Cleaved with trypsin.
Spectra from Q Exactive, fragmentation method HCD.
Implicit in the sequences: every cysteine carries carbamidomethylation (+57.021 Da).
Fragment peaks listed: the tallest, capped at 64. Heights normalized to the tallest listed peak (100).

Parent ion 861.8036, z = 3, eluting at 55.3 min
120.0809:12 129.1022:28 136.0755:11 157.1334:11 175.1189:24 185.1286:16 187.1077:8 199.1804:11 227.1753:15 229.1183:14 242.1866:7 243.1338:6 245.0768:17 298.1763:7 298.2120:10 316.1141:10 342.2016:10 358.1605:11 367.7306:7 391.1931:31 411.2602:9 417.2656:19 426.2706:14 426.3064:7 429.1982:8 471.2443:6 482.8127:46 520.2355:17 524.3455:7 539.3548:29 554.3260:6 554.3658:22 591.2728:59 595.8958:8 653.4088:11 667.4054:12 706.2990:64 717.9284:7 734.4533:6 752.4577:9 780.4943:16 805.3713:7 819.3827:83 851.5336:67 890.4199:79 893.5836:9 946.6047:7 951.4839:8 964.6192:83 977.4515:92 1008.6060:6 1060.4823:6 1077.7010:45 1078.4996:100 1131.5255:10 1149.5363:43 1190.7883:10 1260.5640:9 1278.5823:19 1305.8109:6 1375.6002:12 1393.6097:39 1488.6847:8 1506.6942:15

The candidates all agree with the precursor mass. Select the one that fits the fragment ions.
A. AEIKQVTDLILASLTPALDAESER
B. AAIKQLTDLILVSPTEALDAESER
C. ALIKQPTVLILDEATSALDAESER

C fits best. Totals of matched b and y ions: 7 for A, 7 for B and 28 for C.

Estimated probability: 99%
Assignments: {"a2": 157.1334, "y1": 175.1189, "b2": 185.1286, "LI-CO internal": 199.1804, "LI internal": 227.1753, "LD internal": 229.1183, "IK internal": 242.1866, "DE internal": 245.0768, "PTV internal": 298.1763, "b3": 298.2120, "DEA internal": 316.1141, "ILD internal": 342.2016, "LDE internal": 358.1605, "b7-H2O^2": 367.7306, "y3": 391.1931, "PTVL internal": 411.2602, "b8-H2O^2": 417.2656, "b8^2": 426.2706, "b4": 426.3064, "LDEA internal": 429.1982, "ILDE internal": 471.2443, "b9^2": 482.8127, "y4": 520.2355, "PTVLI internal": 524.3455, "b10^2": 539.3548, "b5": 554.3658, "y5": 591.2728, "b11^2": 595.8958, "b12^2": 653.4088, "y6": 706.2990, "b13^2": 717.9284, "b7-H2O": 734.4533, "y7": 819.3827, "b8": 851.5336, "y8": 890.4199, "b9-H2O": 946.6047, "b9": 964.6192, "y9": 977.4515, "y10-H2O": 1060.4823, "b10": 1077.7010, "y10": 1078.4996, "y11-H2O": 1131.5255, "y11": 1149.5363, "b11": 1190.7883, "y12-H2O": 1260.5640, "y12": 1278.5823, "b12": 1305.8109, "y13-H2O": 1375.6002, "y13": 1393.6097, "y14-H2O": 1488.6847, "y14": 1506.6942}